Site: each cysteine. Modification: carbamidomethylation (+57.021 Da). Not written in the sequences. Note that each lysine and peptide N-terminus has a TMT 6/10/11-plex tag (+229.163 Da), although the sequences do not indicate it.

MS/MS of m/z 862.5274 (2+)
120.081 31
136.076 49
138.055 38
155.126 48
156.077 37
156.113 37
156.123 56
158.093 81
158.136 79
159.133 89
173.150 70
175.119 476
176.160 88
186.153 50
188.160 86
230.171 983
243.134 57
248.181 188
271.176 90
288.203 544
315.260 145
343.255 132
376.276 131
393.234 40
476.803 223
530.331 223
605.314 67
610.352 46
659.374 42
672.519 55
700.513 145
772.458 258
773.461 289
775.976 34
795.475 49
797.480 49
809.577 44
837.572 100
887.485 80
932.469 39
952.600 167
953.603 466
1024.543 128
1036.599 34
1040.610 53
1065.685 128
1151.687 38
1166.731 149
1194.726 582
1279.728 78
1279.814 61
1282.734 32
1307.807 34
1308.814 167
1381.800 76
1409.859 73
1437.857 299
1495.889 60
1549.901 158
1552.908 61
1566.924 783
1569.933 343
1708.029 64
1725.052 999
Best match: LKHDLELEIR
Chance of being right: 99%
Molecular formula: C72[13C]8H136N18[15N]2O21
Calculated monoisotopic mass: 1723.0398 Da
Error: +0.3 ppm
Explained intensity: 46%
Backbone bonds with an ion: 9 of 9
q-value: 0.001
Order not shown by the fragments: none
Ion assignments:
- tag ion, 230.17
- b6+, 1194.73
- y2+, 288.20
- y1+, 175.12
- y6+, 772.46
- y4+, 530.33
- b4+, 952.60
- a6+, 1166.73
- a1+, 315.26
- b2+, 700.51
- b1+, 343.26
- b5+, 1065.69
- y8+, 1024.54
- b3+, 837.57
- y2-NH3+, 271.18
- y1-NH3+, 158.09
- y7+, 887.49
- y9+, 1381.80
- a7+, 1279.81
- a2+, 672.52
- internal KHD, 610.35
- a3+, 809.58
- y5+, 659.37
- b7+, 1307.81

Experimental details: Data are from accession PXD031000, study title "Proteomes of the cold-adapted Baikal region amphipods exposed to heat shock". Recorded for this sample: organism: Eulimnogammarus verrucosus; material: whole body; mixed conditions: heat shock (24.6 °C, 24 h), control 6 °C before and after exposition, pooled reference. Protease for the digest: trypsin. Analysis was carried out on Q Exactive. Processing: isotope clusters collapsed and converted to charge 1; other peaks left as measured.